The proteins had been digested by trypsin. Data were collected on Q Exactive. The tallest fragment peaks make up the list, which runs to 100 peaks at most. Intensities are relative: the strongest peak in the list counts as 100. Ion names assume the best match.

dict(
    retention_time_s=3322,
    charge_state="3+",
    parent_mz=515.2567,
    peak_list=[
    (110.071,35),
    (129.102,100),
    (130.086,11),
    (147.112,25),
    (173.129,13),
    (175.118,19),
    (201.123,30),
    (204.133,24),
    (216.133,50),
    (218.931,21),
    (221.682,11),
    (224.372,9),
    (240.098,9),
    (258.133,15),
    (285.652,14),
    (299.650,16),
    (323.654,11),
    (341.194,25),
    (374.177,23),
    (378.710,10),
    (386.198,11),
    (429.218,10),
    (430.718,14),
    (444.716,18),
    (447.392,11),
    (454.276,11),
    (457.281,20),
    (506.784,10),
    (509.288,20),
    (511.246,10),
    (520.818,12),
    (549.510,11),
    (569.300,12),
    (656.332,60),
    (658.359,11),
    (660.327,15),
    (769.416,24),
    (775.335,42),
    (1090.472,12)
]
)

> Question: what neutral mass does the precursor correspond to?
1542.748 Da, the result of (m/z minus 1.00728) times 3.

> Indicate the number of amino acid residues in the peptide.
13 residues.

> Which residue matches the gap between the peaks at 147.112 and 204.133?
The difference is 57.021, which corresponds to glycine (G), residue mass 57.021.

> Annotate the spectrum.
y1-H2O: 129.102
y6: 656.332
b6: 775.335
immonium H: 110.071
internal LS: 201.123
y3: 341.194
y1: 147.112
y2: 204.133
y7: 769.416
b7^2: 444.716
b4^2: 258.133
internal LS-CO: 173.129
y5: 569.300
b9: 1090.472
y1-NH3: 130.086
y4: 454.276
b5^2: 323.654

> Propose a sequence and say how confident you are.
RKDDMELSDLHGK 99%